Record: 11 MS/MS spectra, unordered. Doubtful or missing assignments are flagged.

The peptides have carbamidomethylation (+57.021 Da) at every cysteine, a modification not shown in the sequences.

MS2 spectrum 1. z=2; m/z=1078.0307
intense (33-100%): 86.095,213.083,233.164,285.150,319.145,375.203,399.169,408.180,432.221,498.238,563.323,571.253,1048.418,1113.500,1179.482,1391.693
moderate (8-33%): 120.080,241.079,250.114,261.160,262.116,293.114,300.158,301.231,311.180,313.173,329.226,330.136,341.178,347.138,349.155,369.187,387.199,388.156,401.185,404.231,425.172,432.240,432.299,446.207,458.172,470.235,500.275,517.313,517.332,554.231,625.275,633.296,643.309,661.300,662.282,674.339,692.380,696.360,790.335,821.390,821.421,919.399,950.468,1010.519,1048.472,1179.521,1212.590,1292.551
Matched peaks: y5 at 563.323; y7 at 821.421; y8 at 950.468; y9 at 1113.500; y10 at 1212.590; b2 at 261.160; b3 at 375.203; b4 at 432.221; a2 at 233.164; a4 at 404.231; internal-PDW at 399.169; internal-DWV at 401.185; internal-PDWV at 498.238; internal-PDWVY at 661.300; imm. L/I at 86.095; imm. F at 120.080
Interpretation: IFNGIPDWVYEEEMLATK (probable, 90%)

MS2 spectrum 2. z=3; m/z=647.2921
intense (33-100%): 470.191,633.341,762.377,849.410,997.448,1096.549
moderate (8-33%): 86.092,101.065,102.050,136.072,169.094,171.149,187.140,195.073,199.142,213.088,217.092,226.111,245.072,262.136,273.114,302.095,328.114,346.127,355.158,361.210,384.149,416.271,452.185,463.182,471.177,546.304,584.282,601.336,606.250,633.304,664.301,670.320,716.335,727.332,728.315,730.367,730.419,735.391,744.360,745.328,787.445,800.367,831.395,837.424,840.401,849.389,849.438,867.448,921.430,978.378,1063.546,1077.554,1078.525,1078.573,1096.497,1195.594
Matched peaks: y2 at 262.136; y3 at 361.210; y7 at 762.377; y8 at 849.389; y14^2 at 716.335; b3 at 346.127; b5 at 606.250; b9 at 978.378; y7-H2O at 744.360; y7-NH3 at 745.328; y8-H2O at 831.395; b2-H2O at 213.088; b3-H2O at 328.114; internal-PAGED at 470.191
Interpretation: ETDYPAGEDLSESGQVDK (probable, 90%)

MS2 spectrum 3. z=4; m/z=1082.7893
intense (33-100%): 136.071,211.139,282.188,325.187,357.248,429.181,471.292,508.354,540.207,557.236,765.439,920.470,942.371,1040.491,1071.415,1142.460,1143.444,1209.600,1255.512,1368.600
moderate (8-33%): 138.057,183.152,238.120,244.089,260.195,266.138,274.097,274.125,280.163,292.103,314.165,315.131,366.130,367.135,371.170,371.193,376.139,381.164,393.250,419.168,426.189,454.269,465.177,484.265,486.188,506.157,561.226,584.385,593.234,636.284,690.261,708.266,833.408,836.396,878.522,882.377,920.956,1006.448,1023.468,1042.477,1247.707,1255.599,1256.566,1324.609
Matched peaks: y2 at 260.195; y3 at 357.248; y4 at 471.292; y5 at 584.385; b2 at 244.089; b3 at 315.131; b4 at 429.181; b5 at 557.236; b9 at 1040.491; y4-NH3 at 454.269; b5-NH3 at 540.207; b6-H2O at 636.284; b9-NH3 at 1023.468; internal-INP at 325.187; internal-SDY at 366.130; internal-PDDH at 465.177; internal-PALLI at 508.354; internal-PDDHQ at 593.234; internal-PDDHQD at 708.266
Interpretation: NEANQPLCLPALLIYTEASDYIPDDHQDYAEALINPIK (uncertain, 60%)

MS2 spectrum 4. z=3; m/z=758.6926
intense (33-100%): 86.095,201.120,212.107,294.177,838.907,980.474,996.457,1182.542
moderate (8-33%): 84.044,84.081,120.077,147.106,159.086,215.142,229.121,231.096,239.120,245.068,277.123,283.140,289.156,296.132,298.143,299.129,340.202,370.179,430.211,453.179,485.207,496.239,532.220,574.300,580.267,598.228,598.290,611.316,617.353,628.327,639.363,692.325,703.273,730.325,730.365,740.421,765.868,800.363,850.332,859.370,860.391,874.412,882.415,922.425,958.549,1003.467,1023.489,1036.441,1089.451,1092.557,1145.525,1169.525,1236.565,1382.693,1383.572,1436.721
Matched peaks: y2 at 294.177; y4 at 496.239; y7 at 859.370; y8 at 996.457; y9 at 1182.542; y13^2 at 838.907; y14^2 at 874.412; y17^2 at 1023.489; b2 at 229.121; b6 at 598.290; b10 at 1092.557; y5-H2O^2 at 283.140; y15-H2O^2 at 922.425; b3-H2O at 298.143; b6-H2O at 580.267; a2 at 201.120; internal-SPNA at 370.179; internal-PNAF at 430.211; imm. K-NH3 at 84.081; imm. L/I at 86.095
Interpretation: EVSPNAFFSIWHEFSSDFK (probable, 90%)

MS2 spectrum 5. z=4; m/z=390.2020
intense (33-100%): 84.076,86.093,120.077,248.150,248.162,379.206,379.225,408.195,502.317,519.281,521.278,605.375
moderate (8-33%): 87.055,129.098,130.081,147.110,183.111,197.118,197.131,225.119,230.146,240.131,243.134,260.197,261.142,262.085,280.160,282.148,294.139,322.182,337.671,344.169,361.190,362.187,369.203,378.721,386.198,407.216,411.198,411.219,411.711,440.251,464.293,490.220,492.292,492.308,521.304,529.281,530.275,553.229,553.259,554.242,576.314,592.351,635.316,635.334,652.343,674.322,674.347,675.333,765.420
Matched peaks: y1 at 147.110; y2 at 248.162; y3 at 408.195; y4 at 521.278; y4^2 at 261.142; y5 at 635.316; b3 at 379.206; b4 at 492.292; b5 at 605.375; b6 at 765.420; y2-H2O at 230.146; y6-H2O at 674.322; y6-H2O^2 at 337.671; b2-NH3 at 225.119; b3-NH3 at 362.187; imm. N at 87.055
Interpretation: IQHILCTGNLCTK (secure, 99%)

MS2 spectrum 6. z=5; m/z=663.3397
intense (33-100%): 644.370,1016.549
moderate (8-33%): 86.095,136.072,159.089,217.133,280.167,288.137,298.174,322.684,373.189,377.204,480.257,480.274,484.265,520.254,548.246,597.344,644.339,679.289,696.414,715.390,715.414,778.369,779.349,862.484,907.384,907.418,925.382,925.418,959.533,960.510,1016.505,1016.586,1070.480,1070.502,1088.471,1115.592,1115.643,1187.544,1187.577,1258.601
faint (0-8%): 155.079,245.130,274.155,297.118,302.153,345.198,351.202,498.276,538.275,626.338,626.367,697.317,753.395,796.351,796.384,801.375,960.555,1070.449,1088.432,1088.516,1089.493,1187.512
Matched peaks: y3 at 377.204; y5^2 at 274.155; y6 at 644.370; y6^2 at 322.684; y7 at 715.390; y8 at 862.484; y9 at 959.533; y9^2 at 480.257; y10 at 1016.549; y11 at 1115.592; b7 at 796.351; b8 at 925.418; b9 at 1088.471; b10 at 1187.544; b11 at 1258.601; b14^2 at 801.375; b5-H2O at 548.246; b6-H2O at 679.289; b7-H2O at 778.369; b8-H2O at 907.384; b9-H2O at 1070.449; internal-PF-CO at 217.133; internal-PF at 245.130; internal-TW at 288.137; internal-GPF at 302.153; internal-GPFA at 373.189; internal-PVTWL at 597.344; internal-PVTWLV at 696.414; imm. L/I at 86.095; imm. W at 159.089
Interpretation: EALDHMVEYVAQNTPVTWLVGPFAPGITEK (probable, 90%)

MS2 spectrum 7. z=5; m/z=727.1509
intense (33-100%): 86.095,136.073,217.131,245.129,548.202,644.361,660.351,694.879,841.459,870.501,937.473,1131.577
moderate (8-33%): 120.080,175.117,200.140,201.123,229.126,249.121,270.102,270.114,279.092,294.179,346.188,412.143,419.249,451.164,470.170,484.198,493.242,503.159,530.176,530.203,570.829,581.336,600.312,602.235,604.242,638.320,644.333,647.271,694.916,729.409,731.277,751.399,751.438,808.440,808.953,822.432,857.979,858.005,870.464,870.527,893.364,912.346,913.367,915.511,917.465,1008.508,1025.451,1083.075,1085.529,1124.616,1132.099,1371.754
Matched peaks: y1 at 175.117; y3 at 419.249; y6 at 660.351; y12^2 at 644.361; y13^2 at 694.879; y15^2 at 808.440; y16^2 at 857.979; y21^2 at 1131.577; b8 at 912.346; y4-NH3^2 at 245.129; b5-H2O at 503.159; b6-H2O at 602.235; b7-H2O at 731.277; internal-PGDYD at 548.202; internal-PGDYDV at 647.271; imm. L/I at 86.095; imm. F at 120.080
Interpretation: DGSCTVEYIPFTPGDYDVNITFGGRPIPGSPFR (probable, 90%)

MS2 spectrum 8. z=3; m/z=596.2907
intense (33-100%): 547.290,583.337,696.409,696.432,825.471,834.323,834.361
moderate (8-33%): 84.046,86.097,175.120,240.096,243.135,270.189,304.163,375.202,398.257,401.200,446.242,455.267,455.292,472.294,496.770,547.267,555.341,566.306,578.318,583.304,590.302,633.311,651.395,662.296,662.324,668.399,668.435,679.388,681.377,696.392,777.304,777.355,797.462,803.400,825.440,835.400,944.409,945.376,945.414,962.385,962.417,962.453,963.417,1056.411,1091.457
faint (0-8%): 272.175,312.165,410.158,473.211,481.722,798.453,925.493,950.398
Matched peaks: y1 at 175.120; y2 at 304.163; y3 at 375.202; y4 at 446.242; y5 at 547.290; y8 at 834.361; y9 at 962.417; y10 at 1091.457; b2 at 270.189; b3 at 398.257; b4 at 455.267; b5 at 583.337; b6 at 696.409; b7 at 825.471; y9-H2O at 944.409; y9-NH3 at 945.376; b5-NH3 at 566.306; b6-NH3 at 679.388; b9-H2O^2 at 496.770; b12-H2O^2 at 662.324; a5 at 555.341; a7 at 797.462; internal-LE at 243.135; imm. E-H2O at 84.046; imm. L/I at 86.097
Interpretation: RLQGQLEQGDDTAAER (secure, 99%)

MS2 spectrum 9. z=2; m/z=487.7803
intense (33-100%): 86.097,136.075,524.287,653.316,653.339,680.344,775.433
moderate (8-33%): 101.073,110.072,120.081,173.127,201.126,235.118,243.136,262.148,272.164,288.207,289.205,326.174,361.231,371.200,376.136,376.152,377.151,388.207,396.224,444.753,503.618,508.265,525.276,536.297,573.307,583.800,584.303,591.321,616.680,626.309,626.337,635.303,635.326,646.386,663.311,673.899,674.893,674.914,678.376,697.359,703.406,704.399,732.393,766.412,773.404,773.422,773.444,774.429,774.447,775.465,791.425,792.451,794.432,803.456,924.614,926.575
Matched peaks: y2 at 288.207; y6 at 646.386; y7 at 703.406; y8 at 774.447; b2 at 201.126; b3 at 272.164; a2 at 173.127; imm. L/I at 86.097
Interpretation: LSAGVTGTIR (uncertain, 55%)

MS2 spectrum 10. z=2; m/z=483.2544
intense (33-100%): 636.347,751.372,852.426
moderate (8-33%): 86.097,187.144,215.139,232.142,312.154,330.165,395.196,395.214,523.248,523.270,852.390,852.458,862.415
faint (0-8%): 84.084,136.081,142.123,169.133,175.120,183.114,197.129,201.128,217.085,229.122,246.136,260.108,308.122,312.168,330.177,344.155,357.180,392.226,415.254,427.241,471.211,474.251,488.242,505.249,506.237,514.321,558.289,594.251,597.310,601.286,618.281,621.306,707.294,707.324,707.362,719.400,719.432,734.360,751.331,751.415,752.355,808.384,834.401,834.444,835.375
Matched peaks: y1 at 175.120; y2 at 232.142; y3 at 395.196; y4 at 523.270; y5 at 636.347; y6 at 751.372; y7 at 852.426; b2 at 215.139; b3 at 330.165; b6 at 734.360; y4-H2O at 505.249; y4-NH3 at 506.237; y7-H2O at 834.401; b2-H2O at 197.129; b3-H2O at 312.154; a2 at 187.144; p-H2O^2 at 474.251; internal-DIQ at 357.180; imm. L/I at 86.097
Interpretation: LTDIQYGR (secure, 99%)

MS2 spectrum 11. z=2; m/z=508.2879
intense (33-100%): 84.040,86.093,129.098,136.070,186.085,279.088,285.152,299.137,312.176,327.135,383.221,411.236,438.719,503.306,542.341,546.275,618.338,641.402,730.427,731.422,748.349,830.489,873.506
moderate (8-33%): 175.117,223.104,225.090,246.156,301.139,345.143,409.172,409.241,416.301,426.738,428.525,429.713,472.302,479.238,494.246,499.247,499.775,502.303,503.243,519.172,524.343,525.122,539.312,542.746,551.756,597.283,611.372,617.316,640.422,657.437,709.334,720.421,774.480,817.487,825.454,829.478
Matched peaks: y1 at 175.117; y5 at 618.338; y6 at 731.422; y7 at 830.489; b2 at 186.085; b3 at 285.152; p-NH3^2 at 499.775
Interpretation: QGVIERTGR (uncertain, 55%); or GQVLDVVER at M+1 (outside chance, 15%)
Another sequence also explains some of the peaks.

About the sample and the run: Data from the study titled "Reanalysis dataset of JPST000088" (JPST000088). The specimen is from Homo sapiens. Raw data were re-searched with three search engines and a combined score under target-decoy FDR control. Runs are repeated analyses of the same fibroblast line, with no experimental groups. Cleavage enzyme: trypsin. MS used: TripleTOF 5600.